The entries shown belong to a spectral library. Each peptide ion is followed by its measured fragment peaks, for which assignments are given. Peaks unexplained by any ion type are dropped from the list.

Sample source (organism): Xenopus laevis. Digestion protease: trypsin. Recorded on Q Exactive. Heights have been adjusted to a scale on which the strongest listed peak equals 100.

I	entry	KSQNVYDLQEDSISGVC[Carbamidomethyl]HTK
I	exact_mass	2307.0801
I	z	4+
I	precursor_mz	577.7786
173.128; 11 = int SI-CO | 201.123; 25 = int SI | 229.118; 8 = int DL | 242.150; 13 = int LQ | 248.160; 13 = y2
279.097; 28 = int YD | 314.098; 7 = int EDS-H2O | 332.108; 8 = int EDS | 385.219; 12 = y3 | 394.690; 17 = y7²⁺
429.210; 7 = int SQNV | 441.210; 26 = b4-NH3 | 451.233; 6 = y8²⁺ | 458.237; 24 = b4 | 494.751; 7 = y9²⁺
529.312; 7 = a5 | 540.279; 24 = b5-NH3 | 545.251; 30 = y4 | 552.265; 8 = y10²⁺ | 557.304; 73 = b5
607.776; 12 = y11-H2O²⁺ | 616.785; 20 = y11²⁺ | 672.303; 34 = y12-NH3²⁺ | 680.811; 10 = y12²⁺ | 701.339; 37 = y6
703.342; 7 = b6-NH3 | 720.363; 12 = b6 | 737.353; 10 = y13²⁺ | 770.362; 10 = y7-H2O | 788.371; 100 = y7
795.374; 8 = b14-H2O²⁺ | 835.394; 78 = b7 | 901.455; 11 = y8 | 948.474; 10 = b8 | 988.485; 15 = y9
1103.500; 12 = y10 | 1232.560; 15 = y11
Posterior probability: 0.99

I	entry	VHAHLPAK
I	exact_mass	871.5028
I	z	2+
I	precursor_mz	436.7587
70.066; 69 = imm P | 72.081; 13 = imm V | 86.097; 11 = imm L/I | 110.072; 46 = imm H | 129.102; 57 = y1-H2O
130.086; 37 = y1-NH3 | 147.113; 49 = y1 | 209.140; 14 = a2 | 218.150; 13 = y2 | 237.135; 87 = b2
308.172; 13 = b3 | 315.203; 94 = y3 | 322.187; 17 = int AHL | 387.226; 100 = y7²⁺ | 419.239; 11 = int AHLP
428.286; 18 = y4 | 530.319; 11 = a5 | 558.313; 35 = b5 | 636.380; 39 = y6
Posterior probability: 0.99

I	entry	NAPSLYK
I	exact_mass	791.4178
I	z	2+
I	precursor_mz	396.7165
60.045; 6 = imm S | 70.064; 36 = imm P | 86.097; 23 = imm L/I | 87.056; 14 = a1 | 129.102; 19 = y1-H2O
130.086; 3 = y1-NH3 | 136.076; 6 = imm Y | 147.113; 16 = y1 | 157.098; 2 = int PS-CO | 158.092; 100 = a2
167.081; 2 = int PS-H2O | 185.092; 7 = int PS | 186.089; 34 = b2 | 201.124; 1 = int SL | 280.166; 10 = int PSL-H2O
292.164; 2 = y2-H2O | 298.176; 17 = int PSL | 304.176; 62 = y5²⁺ | 310.176; 22 = y2 | 423.260; 8 = y3
461.239; 6 = int PSLY | 492.281; 1 = y4-H2O | 510.292; 25 = y4 | 589.332; 3 = y5-H2O | 607.345; 44 = y5
678.383; 2 = y6
Posterior probability: 0.99

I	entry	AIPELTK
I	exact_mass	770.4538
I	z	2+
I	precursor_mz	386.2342
70.066; 33 = imm P | 74.061; 3 = imm T | 86.097; 67 = imm L/I | 129.102; 15 = y1-H2O | 130.086; 5 = y1-NH3
147.113; 10 = y1 | 157.134; 100 = a2 | 185.129; 17 = b2 | 199.108; 6 = int PE-CO | 227.103; 19 = int PE
248.160; 8 = y2 | 294.174; 60 = y5²⁺ | 340.187; 9 = int IPE | 361.244; 14 = y3 | 441.233; 6 = int PELT
490.286; 6 = y4 | 587.340; 45 = y5
Posterior probability: 0.99

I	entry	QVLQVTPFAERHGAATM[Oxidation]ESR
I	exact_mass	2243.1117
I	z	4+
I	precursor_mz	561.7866
173.129; 8 = int VT-CO | 175.120; 5 = y1 | 183.113; 22 = int VT-H2O | 200.140; 25 = a2 | 201.123; 8 = int VT
211.109; 6 = b2-NH3 | 228.135; 15 = b2 | 242.150; 26 = int LQ | 262.151; 14 = y2 | 324.191; 7 = b3-NH3
341.218; 12 = b3 | 451.267; 21 = b4-H2O | 469.281; 8 = b4 | 525.916; 48 = y14³⁺ | 550.335; 16 = b5-H2O
559.599; 10 = y15³⁺ | 568.348; 6 = b5 | 639.277; 4 = y5 | 651.385; 5 = b6-H2O | 666.310; 25 = y12²⁺
707.845; 15 = y13-CH4SO²⁺ | 739.843; 28 = y13²⁺ | 756.371; 70 = y14-CH4SO²⁺ | 779.864; 8 = y14-NH3²⁺ | 788.370; 100 = y14²⁺
806.895; 10 = y15-CH4SO²⁺ | 838.896; 18 = y15²⁺ | 856.430; 8 = y16-CH4SO²⁺ | 888.428; 13 = y16²⁺
Posterior probability: 0.99

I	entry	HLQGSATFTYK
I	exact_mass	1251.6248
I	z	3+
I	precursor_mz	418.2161
101.071; 8 = imm Q | 110.072; 40 = imm H | 120.081; 93 = imm F | 129.102; 100 = y1-H2O | 136.076; 24 = imm Y
147.113; 26 = y1 | 223.156; 8 = a2 | 251.150; 24 = b2 | 253.129; 16 = b5-H2O²⁺ | 310.175; 16 = y2
411.224; 26 = y3 | 436.232; 11 = b4 | 505.252; 16 = b5-H2O | 523.259; 7 = b5 | 558.292; 17 = y4
576.287; 8 = b6-H2O | 594.300; 9 = b6 | 659.339; 15 = y5 | 730.369; 8 = y6
Posterior probability: 0.99